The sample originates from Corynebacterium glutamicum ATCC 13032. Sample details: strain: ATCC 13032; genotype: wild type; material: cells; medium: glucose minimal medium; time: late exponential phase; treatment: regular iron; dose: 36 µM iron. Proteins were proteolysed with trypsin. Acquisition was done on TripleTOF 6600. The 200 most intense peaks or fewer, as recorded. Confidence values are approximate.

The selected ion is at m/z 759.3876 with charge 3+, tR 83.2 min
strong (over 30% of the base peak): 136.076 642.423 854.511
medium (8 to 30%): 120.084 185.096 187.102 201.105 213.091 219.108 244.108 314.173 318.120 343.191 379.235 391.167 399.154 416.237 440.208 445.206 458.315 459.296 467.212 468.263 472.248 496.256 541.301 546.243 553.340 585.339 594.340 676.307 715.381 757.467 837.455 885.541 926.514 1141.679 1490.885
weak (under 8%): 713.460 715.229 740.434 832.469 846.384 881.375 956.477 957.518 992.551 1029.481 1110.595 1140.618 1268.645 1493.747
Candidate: AFDQVAEIVNGYDPDAIVLAR (confidence 60%)
Precursor neutral mass: 2275.141 Da
Fragment assignments: 120.08: immonium F | 136.08: immonium Y | 201.11: b2-H2O | 314.17: internal AEI | 379.24: y7^2+ | 391.17: internal FDQ | 399.15: internal DPDA | 458.32: y4 | 642.42: y6 | 740.43: y7-NH3 | 757.47: y7 | 854.51: y8 | 956.48: b9-NH3